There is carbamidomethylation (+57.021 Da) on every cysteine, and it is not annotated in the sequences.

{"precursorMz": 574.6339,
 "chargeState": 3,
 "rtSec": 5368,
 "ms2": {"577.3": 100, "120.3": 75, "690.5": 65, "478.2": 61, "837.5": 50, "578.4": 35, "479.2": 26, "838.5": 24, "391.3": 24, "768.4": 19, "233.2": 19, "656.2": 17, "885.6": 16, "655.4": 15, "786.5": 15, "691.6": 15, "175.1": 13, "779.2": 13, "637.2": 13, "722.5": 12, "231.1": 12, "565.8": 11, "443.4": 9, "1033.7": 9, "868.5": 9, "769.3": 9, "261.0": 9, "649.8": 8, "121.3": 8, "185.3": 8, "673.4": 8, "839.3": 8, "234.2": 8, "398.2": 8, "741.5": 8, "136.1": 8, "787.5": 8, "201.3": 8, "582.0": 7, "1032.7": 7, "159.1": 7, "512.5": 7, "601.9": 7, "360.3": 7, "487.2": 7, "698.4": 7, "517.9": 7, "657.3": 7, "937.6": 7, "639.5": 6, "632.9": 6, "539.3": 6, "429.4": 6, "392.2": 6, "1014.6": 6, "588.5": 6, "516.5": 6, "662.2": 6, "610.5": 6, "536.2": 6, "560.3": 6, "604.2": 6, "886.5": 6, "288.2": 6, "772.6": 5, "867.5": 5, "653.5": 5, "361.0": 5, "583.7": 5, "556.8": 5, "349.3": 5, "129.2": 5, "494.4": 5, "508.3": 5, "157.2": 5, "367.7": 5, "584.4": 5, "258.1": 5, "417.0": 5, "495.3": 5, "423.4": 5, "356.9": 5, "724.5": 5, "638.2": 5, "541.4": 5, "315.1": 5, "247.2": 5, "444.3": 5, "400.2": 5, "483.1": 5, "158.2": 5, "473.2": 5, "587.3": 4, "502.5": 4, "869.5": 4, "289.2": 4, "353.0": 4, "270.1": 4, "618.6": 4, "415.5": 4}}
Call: WAEGTGALVFLVSSER
Probability: 0.99
Close rivals: none close
Chemical formula: C78H120N20O24; Theoretical neutral mass: 1720.8784 Da; Error: +0.8 ppm; Intensity explained: 54%; Bonds covered: 9 of 15; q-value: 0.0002; Residues whose order the peaks leave open: W1-A2, E3-A7, S14-E15
Fragment assignments: y5 at 577.3 | imm. F at 120.3 | y6 at 690.5 | y4 at 478.2 | y7 at 837.5 | y5 isotope at 578.4 | y4 isotope at 479.2 | y7 isotope at 838.5 | y3 at 391.3 | y15 2+ or b8-H2O at 768.4 | b9 at 885.6 | b7-H2O at 655.4 | b8 at 786.5 | y6 isotope at 691.6 | y1 at 175.1 | b9 2+ at 443.4 | b7 at 673.4 | b8 isotope at 787.5 | y3 isotope at 392.2 | b9 isotope at 886.5 | b9-H2O at 867.5 | y1-H2O at 157.2 | b2 at 258.1

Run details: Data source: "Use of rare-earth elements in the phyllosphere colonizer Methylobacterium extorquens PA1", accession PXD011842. Species sampled: Methylorubrum extorquens PA1. Experimental condition: strain: PA1; material: bacterial cells. Enzyme used for proteolysis: trypsin. Acquisition details: instrument Orbitrap Fusion, fragmentation HCD. Low-resolution MS/MS; allow 0.5 m/z on fragment masses.